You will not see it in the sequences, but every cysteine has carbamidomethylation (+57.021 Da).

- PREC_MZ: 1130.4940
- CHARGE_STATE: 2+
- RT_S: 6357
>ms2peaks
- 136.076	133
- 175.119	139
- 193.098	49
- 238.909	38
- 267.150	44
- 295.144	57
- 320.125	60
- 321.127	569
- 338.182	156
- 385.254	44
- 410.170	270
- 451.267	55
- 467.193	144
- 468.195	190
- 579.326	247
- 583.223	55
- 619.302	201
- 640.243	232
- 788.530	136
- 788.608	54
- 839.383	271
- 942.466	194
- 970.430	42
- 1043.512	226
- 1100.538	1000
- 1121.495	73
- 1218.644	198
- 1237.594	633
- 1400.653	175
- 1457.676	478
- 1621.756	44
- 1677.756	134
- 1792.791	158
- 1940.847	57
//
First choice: (ac)-MFFDGYGYHGTSFEQIYR
Posterior probability: 0.99
Chemical formula: C106H138N24O30S; Mass error: +0.1 ppm; Intensity explained: 91%; Bonds covered: 14 of 17; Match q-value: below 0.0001; Protein match: Ubiquitin fusion degradation protein 1 isogeny (KK1_016021, A0A151T3C2); Residues whose order the peaks leave open: M1-F2, S12-E14
What each peak is: Imm-Y at 136.076, y1 at 175.119, internal-FF-CO at 267.150, internal-FF at 295.144, internal-FDG at 320.125, b2 at 321.127, y2 at 338.182, internal-FFD at 410.170, y3 at 451.267, internal-FFDG at 467.193, b3 at 468.195, y4 at 579.326, b4 at 583.223, y10^2+ at 619.302, b5 at 640.243, y14^2+ at 839.383, y7 at 942.466, y16^2+ at 970.430, y8 at 1043.512, y9 at 1100.538, precursor-H2O^2+ at 1121.495, y10 at 1237.594, y11 at 1400.653, y12 at 1457.676, y14 at 1677.756, y15 at 1792.791

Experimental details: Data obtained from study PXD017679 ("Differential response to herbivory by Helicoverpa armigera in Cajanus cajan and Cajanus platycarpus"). Sample source (organism): Cajanus cajan. Leaf proteomes of pod borer susceptible Cajanus cajan and resistant wild relative Cajanus platycarpus are compared after Helicoverpa armigera herbivory. The design likely includes control and herbivore-fed leaves at time points such as 96 h. Experimental condition: material: leaf. Protease: trypsin. MS instrument: Q Exactive HF.